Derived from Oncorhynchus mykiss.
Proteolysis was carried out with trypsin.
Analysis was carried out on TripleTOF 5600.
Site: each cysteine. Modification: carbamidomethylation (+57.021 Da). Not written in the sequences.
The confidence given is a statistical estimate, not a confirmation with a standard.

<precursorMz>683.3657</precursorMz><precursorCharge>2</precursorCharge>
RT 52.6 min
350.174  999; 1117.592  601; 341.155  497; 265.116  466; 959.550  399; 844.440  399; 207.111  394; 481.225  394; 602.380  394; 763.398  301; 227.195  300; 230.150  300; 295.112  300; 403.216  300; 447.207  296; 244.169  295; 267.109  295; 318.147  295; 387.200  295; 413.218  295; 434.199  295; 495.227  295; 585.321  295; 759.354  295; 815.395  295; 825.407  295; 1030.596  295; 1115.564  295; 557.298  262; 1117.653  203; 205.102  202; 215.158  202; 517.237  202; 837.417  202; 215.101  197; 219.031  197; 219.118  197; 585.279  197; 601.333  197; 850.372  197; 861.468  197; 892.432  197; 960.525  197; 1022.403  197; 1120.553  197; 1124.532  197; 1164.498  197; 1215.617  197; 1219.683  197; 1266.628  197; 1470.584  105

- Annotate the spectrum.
  602.380 y5; 959.550 y8; 1030.596 y9; 1117.592 y10; 892.432 b8; 1120.553 b10; 318.147 b3-H2O; 495.227 b9-H2O++

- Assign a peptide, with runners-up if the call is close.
  FTSADIEKDLVK [99%]

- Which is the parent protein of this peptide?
  Mesencephalic astrocyte-derived neurotrophic factor (LOC110525202, A0A060YHU0), residues 50 to 61.